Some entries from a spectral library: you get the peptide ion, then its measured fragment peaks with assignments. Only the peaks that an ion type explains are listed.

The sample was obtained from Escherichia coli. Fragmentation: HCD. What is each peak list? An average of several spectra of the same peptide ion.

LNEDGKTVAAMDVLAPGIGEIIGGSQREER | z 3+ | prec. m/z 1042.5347
242.150 7 VAA internal
244.092 6 NE internal
301.150 6 DGK internal
304.161 13 y2
357.177 9 b3
359.119 7 NED internal
472.203 12 b4
529.224 6 b5
572.805 5 y10^2+
623.293 6 b12^2+
639.315 5 b6-H2O
657.320 18 b6
665.837 5 y12^2+
740.353 6 b7-H2O
758.367 20 b7
790.904 6 y15-NH3^2+
799.418 47 y15^2+
834.937 22 y16^2+
839.424 11 b8-H2O
857.436 19 b8
891.478 16 y17^2+
923.811 7 y27^3+
928.471 13 b9
929.462 8 b9 M+1
941.013 47 y18^2+
966.826 8 y28^3+
989.511 11 y19-H2O^2+
998.527 24 y19^2+
1004.839 12 y29^3+
1036.535 20 prec-H2O^3+
1064.047 33 y20^2+
1099.566 56 y21^2+
1135.087 100 y22^2+
1184.621 59 y23^2+
1226.134 6 y24-H2O^2+
1235.145 100 y24^2+
1245.579 12 b12
1299.187 7 y25^2+
1299.687 14 y25^2+ M+1
1327.698 19 y26^2+
1344.642 6 b13
1385.222 12 y27^2+
1449.731 9 y28^2+
1457.718 5 b14
1528.763 9 b15
1580.796 8 y15-NH3
P(correct): 0.99

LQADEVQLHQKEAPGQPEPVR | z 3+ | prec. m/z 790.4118
175.120 10 y1
186.089 13 GQ internal
225.125 18 b2-NH3
242.152 50 b2
313.189 8 b3
371.243 9 y3
440.240 9 y8^2+
597.341 22 y5
710.366 8 b12^2+
736.889 13 y13^2+
794.407 8 b14^2+
857.459 9 y15^2+
879.474 44 y8
906.992 13 y16^2+
950.505 15 y9
971.516 15 y17^2+
1029.030 25 y18^2+
1056.038 10 y19-NH3^2+
1064.550 100 y19^2+
1079.555 13 y10
1120.066 11 y20-NH3^2+
1207.649 11 y11
1335.712 9 y12
1472.770 8 y13
P(correct): 0.99

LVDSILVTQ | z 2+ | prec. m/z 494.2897
72.082 59 Imm-V
74.061 15 Imm-T
84.046 13 Imm-Q-NH3
86.098 100 Imm-L/I
101.072 9 Imm-Q
130.051 28 y1-NH3
147.077 74 y1
185.166 33 a2
199.182 4 IL-CO internal
213.161 16 b2
227.177 4 IL internal
230.115 8 y2-H2O
231.099 8 y2-NH3
248.126 52 y2
298.141 8 DSI-H2O internal
316.154 11 DSI internal
328.189 5 b3
329.185 5 y3-H2O
397.210 9 b4-H2O
415.222 7 b4
429.237 13 DSIL internal
510.297 8 b5-H2O
P(correct): 0.99

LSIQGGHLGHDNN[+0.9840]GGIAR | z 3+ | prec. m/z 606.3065
173.128 75 a2
175.119 24 y1
183.113 8 b2-H2O
195.088 6 GH internal
201.123 56 b2
246.156 6 y2
251.150 4 HL internal
252.109 23 GGH internal
296.197 24 b3-H2O
329.182 7 SIQ internal
416.261 4 y4
473.283 73 y5
477.723 7 y9^2+
501.907 6 y15^3+
506.233 8 y10^2+
539.601 11 y16^3+
562.776 10 y11^2+
568.612 7 y17^3+
588.311 22 y6
631.305 17 y12^2+
659.815 15 y13^2+
679.321 7 y14-H2O^2+
679.818 9 y14-NH3^2+
688.327 100 y14^2+
693.368 5 b7
702.352 33 y7
743.350 32 y15-H2O^2+
743.844 92 y15-NH3^2+
752.356 32 y15^2+
800.387 5 y16-NH3^2+
808.897 28 y16^2+
817.379 27 y8
843.409 5 y17-H2O^2+
843.904 9 y17-NH3^2+
852.414 33 y17^2+
954.439 17 y9
1011.459 55 y10
1124.544 21 y11
P(correct): 0.99

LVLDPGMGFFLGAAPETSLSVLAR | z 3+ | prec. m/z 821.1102
171.113 6 LG internal
175.120 8 y1
185.165 23 a2
187.109 3 SV internal
199.109 10 PE-CO internal
213.160 23 b2
227.103 16 PE internal
242.151 4 LGA internal
246.157 4 y2
310.141 2 PET-H2O internal
318.182 2 FLG internal
326.245 3 b3
328.151 6 PET internal
359.241 4 y3
441.272 9 b4
458.310 4 y4
490.213 4 PGMGF internal
527.800 9 y10-H2O^2+
536.805 25 y10^2+
545.343 14 y5
572.325 3 y11^2+
637.280 5 PGMGFF internal
658.427 7 y6
726.388 4 b7
745.460 13 y7
783.409 5 b8
846.508 27 y8
930.478 15 b9
957.535 2 y9-H2O
975.551 12 y9
1011.030 2 y20^2+
1011.530 3 y20^2+ M+1
1054.593 4 y10-H2O
1072.603 100 y10
1077.546 19 b10
1143.639 11 y11
1190.627 3 b11
1214.675 4 y12
1247.652 8 b12
1271.701 12 y13
1318.692 4 b13
1384.785 3 y14
1389.725 4 b14
P(correct): 0.99